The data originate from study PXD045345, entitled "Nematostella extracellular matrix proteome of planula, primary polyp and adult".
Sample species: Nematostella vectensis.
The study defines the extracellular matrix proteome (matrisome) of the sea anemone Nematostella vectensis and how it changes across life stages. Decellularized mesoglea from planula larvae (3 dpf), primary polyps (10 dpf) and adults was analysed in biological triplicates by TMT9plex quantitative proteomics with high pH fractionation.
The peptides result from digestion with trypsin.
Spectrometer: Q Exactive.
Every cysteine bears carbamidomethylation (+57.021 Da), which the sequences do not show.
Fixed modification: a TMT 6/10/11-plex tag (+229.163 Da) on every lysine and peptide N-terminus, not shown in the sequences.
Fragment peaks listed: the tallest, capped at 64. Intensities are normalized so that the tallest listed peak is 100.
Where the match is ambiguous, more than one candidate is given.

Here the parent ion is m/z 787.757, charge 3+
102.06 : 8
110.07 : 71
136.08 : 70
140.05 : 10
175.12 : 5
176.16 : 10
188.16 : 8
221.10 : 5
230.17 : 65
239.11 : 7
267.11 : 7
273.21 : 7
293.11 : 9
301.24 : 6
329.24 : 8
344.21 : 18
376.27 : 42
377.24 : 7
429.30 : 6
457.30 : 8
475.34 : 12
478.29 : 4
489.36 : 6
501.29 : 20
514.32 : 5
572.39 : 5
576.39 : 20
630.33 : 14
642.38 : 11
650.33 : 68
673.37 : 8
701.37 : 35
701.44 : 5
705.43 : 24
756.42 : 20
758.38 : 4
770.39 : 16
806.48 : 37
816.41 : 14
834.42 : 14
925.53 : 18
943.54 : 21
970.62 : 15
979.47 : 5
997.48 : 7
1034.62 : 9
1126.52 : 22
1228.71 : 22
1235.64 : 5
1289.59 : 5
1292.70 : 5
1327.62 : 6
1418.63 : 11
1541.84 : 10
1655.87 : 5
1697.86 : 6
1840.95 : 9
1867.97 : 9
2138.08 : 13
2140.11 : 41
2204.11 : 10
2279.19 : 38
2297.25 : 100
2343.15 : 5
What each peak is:
102.06	E immonium
230.17	cleaved tag
344.21	b1
376.27	y1
429.30	a2
457.30	b2
489.36	y2
514.32	b3
572.39	y3-CH4SO
642.38	b4
701.44	y4-CH4SO
756.42	b5
970.62	y6-CH4SO
1034.62	y6
1228.71	y8-CH4SO
1292.70	y8
1327.62	b10
1541.84	y11-CH4SO
1655.87	y12-CH4SO
1840.95	y14-CH4SO
Candidate peptides: {"NLGQNPTDEEIREM[Oxidation]IK": "90%"}
Molecular formula: C94[13C]8H171N25[15N]2O34S
Calculated monoisotopic mass: 2360.2412 Da
Matched intensity: 25%
Bonds covered: 9 of 15
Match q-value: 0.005
From protein: EF-hand domain-containing protein (NEMVEDRAFT_v1g216465, A7SRU7)
Neutral mass: 2360.249 Da
Residues the ladder does not order: P6-D8, I11-M14